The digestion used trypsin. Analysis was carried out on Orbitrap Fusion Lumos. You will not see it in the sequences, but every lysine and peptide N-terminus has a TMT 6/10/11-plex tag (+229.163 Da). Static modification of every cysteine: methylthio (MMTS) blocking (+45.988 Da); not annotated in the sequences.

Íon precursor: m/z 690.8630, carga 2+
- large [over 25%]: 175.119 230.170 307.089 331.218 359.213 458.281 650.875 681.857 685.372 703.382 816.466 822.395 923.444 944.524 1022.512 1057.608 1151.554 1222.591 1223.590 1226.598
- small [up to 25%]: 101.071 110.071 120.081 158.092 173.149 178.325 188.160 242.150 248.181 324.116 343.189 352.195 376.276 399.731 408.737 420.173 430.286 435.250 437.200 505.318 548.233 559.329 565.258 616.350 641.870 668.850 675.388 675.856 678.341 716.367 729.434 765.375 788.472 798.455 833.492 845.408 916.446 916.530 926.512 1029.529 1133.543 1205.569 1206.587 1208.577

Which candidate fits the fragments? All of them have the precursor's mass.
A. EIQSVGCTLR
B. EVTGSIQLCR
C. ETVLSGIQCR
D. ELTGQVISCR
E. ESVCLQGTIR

EVTGSIQLCR, choice B. Matches among the b and y ions: 4 for A, 17 for B, 10 for C, 6 for D and 4 for E.

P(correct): 99%
Fragment ions:
101.071	imm(Q)
158.092	y1-NH3+
175.119	y1+
230.170	intact tag
242.150	internal IQ
307.089	y2-NH3+
324.116	y2+
331.218	a1+
359.213	b1+
420.173	y3-NH3+
430.286	a2+
437.200	y3+
458.281	b2+
548.233	y4-NH3+
559.329	b3+
565.258	y4+
616.350	b4+
675.388	a5+
678.341	y5+
681.857	prec-H2O++
685.372	b5-H2O+
703.382	b5+
765.375	y6+
788.472	a6+
798.455	b6-H2O+
816.466	b6+
822.395	y7+
916.530	a7+
923.444	y8+
926.512	b7-H2O+
944.524	b7+
1022.512	y9+
1057.608	b8+